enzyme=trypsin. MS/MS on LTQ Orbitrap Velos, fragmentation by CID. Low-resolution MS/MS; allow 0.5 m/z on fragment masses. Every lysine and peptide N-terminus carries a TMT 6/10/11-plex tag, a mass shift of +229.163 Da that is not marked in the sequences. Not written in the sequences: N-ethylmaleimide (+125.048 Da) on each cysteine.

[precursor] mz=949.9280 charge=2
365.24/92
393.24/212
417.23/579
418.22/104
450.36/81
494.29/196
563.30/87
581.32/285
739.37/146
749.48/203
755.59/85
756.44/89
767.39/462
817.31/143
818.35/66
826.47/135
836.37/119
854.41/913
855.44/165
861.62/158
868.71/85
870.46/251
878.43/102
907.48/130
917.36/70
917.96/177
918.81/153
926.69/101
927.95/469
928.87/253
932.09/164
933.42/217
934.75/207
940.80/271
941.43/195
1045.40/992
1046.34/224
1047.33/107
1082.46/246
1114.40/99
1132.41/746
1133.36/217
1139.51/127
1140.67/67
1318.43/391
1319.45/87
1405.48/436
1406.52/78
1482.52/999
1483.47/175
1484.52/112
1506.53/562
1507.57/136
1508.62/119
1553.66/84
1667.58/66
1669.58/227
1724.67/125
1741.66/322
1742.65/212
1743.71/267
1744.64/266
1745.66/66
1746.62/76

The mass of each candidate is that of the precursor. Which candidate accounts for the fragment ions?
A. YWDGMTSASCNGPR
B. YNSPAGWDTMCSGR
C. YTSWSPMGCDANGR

The peptide is YTSWSPMGCDANGR (C). Totals of matched b and y ions: 3 for A, 4 for B and 18 for C.

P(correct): 99%
Ion assignments: a1 = 365.24, b1 = 393.24, y4 = 417.23, y4 M+1 = 418.22, b2 = 494.29, b3-H2O = 563.30, b3 = 581.32, a4 = 739.37, b4-H2O = 749.48, b4 = 767.39, y7 = 817.31, y7 M+1 = 818.35, a5 = 826.47, b5-H2O = 836.37, b5 = 854.41, b5 M+1 = 855.44, b6-H2O = 933.42, p-H2O++ = 940.80, y9 = 1045.40, y9 M+1 = 1046.34, b7 = 1082.46, y10-H2O = 1114.40, y10 = 1132.41, y10 M+1 = 1133.36, b8 = 1139.51, b8 M+1 = 1140.67, y11 = 1318.43, y11 M+1 = 1319.45, y12 = 1405.48, y12 M+1 = 1406.52, b10 = 1482.52, b10 M+1 = 1483.47, y13 = 1506.53, y13 M+1 = 1507.57, b11 = 1553.66, b12 = 1667.58, b13 = 1724.67